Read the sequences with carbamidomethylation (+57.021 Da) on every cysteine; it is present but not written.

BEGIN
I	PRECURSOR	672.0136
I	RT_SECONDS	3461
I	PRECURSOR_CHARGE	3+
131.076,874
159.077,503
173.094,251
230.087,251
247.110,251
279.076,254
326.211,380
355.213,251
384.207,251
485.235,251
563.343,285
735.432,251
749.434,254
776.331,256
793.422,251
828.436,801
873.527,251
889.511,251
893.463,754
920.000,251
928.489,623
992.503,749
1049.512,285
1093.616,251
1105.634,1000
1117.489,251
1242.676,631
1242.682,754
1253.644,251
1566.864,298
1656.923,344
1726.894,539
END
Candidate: SAEAADAGVHLVSGWQIFR
Reliability: fairly high
Mods: none | Calculated monoisotopic mass: 2013.0068 Da | Backbone bonds with an ion: 5 of 18 | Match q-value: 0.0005 | Taxon: Mus musculus | Order not shown by the fragments: S1-A2, A5-V9, H10-V12, S13-R19
Fragment matches:
* 828.436 = y15 2+
* 893.463 = y7
* 1242.676 = y10
* 928.489 = y17 2+
* 1726.894 = y16
* 159.077 = b2

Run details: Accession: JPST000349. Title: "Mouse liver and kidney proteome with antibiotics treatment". The sample was sourced from Mus musculus. Proteolysis was carried out with trypsin. Acquired on TripleTOF 5600.